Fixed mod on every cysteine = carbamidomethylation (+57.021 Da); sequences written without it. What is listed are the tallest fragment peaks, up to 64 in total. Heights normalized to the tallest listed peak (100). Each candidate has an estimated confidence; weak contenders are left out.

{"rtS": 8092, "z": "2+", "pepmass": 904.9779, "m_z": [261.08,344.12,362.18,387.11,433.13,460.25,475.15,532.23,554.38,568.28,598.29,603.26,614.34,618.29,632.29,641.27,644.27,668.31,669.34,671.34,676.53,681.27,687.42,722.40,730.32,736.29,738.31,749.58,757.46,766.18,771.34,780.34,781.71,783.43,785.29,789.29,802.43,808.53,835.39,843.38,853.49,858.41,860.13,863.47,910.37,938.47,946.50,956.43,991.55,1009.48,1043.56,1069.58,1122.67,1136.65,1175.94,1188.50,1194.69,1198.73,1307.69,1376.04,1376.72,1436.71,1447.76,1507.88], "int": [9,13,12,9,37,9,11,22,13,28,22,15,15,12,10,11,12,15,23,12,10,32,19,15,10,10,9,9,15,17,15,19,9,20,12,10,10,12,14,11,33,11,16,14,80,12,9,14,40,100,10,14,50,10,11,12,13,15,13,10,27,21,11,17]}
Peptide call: TSIAENALVGSYAVATNK (near certain)
Mods: none
Theoretical neutral mass: 1807.9316 Da
Precursor mass error: +5.3 ppm
Intensity explained: 54%
From protein: Eukaryotic translation initiation factor 6 (EIF6, A0A3Q8IVS9)
Observed mass: 1807.941 Da
Order not fixed by the main ion series: T1-I3, N6-A7, N17-K18
Explained peaks:
- y2, 261.08
- y3-H2O, 344.12
- y3, 362.18
- y4, 433.13
- y5, 532.23
- b6-H2O, 598.29
- y6, 603.26
- b7-H2O, 669.34
- b7, 687.42
- y7, 766.18
- b8-NH3, 783.43
- y8-H2O, 835.39
- y8, 853.49
- y9, 910.37
- b10-H2O, 938.47
- b10, 956.43
- y10, 1009.48
- b11, 1043.56
- y11, 1122.67
- b12-H2O, 1188.50
- y13, 1307.69
- b14, 1376.72
- y14, 1436.71
- b15, 1447.76
- y15, 1507.88

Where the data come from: Material from Leishmania donovani was analysed. Deep proteome profiling of Leishmania donovani HU3 promastigotes used for proteogenomic re-annotation of the genome, including new protein-coding genes, N-terminal extensions and post-translational modifications. A single cultured sample was digested by different procedures (S-Trap or in-gel, trypsin or chymotrypsin) and analysed by LC-MS/MS; there are no experimental groups. Sample conditions: strain: HU3; material: promastigote cells; time: mid-logarithmic growth phase; medium: RPMI with 10% fetal bovine serum and hemin. Proteins were cut into peptides with trypsin. Source instrument: LTQ Orbitrap Velos. Fragment tolerance: 0.5 m/z.